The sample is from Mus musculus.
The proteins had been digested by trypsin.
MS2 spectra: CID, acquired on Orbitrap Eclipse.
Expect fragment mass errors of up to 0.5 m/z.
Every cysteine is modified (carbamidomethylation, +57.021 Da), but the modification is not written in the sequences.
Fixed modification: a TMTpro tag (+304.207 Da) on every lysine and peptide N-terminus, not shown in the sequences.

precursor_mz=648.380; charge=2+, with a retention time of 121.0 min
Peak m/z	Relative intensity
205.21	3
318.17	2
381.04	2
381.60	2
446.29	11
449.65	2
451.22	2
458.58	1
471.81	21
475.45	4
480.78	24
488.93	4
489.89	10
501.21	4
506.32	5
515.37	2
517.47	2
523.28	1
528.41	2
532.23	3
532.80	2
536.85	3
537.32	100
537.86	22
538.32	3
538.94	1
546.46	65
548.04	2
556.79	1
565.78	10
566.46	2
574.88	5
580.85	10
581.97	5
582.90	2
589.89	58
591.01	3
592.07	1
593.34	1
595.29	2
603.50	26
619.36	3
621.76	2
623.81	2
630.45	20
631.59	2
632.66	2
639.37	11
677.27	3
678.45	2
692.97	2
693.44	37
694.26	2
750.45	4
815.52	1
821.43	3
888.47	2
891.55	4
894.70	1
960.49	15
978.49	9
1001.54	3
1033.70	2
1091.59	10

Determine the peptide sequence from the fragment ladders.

The precursor m/z of 648.380 at charge 2+ translates to a neutral mass of 1294.745 Da.

y series from the C-terminal end, starting value H2O + H+ (19.018):
y ion 205.21: +186.19 = maybe W, or A + D, or E + G, or S + V; order not shown
y ion 506.32: +301.11 = maybe D + W; order not shown
y ion 603.50: +97.18 = P
y ion 750.45: +146.95 = F
y ion 821.43: +70.98 = A
Remainder from the last y ion to MH+: 474.32 = maybe A + V, or G + L/I, after taking off the terminal +304.21; order not shown

b ladder, starting at 1.007 for a proton, read from the N-terminus:
b2 475.45: +474.44 = maybe A + V, or G + L/I, after taking off the terminal +304.21; order not shown
b3 546.46: +71.01 = A
b4 693.44: +146.98 = F
b6 891.55: +198.11 = maybe P + T, or V + V; order not shown
b7 978.49: +86.94 = S
b8 1091.59: +113.10 = L/I
Step from the final b ion to the whole peptide (MH+ - H2O): 186.15 = maybe W, or A + D, or E + G, or S + V; order not shown

From b 891.55, y 506.32 and the neutral mass: 101.11 = T

Together the steps give [gap 474.44]AFPTSL[gap 186.19], with each open stretch written as its mass. Read L as L or I.

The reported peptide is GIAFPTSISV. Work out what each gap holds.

(+304.21)-GI accounts for the 474.44 gap (calc. 474.313).
SV accounts for the 186.19 gap (calc. 186.100).
The whole peptide comes to 1294.746 Da, against 1294.745 measured.

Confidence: near certain
Assignments:
m/z 205.21: y2
m/z 506.32: y5
m/z 603.50: y6
m/z 750.45: y7
m/z 821.43: y8
m/z 475.45: b2
m/z 546.46: b3
m/z 693.44: b4
m/z 891.55: b6
m/z 978.49: b7
m/z 1091.59: b8
m/z 528.41: b3-H2O
m/z 960.49: b7-H2O
m/z 639.37: p-H2O(2+)
m/z 694.26: b4 13C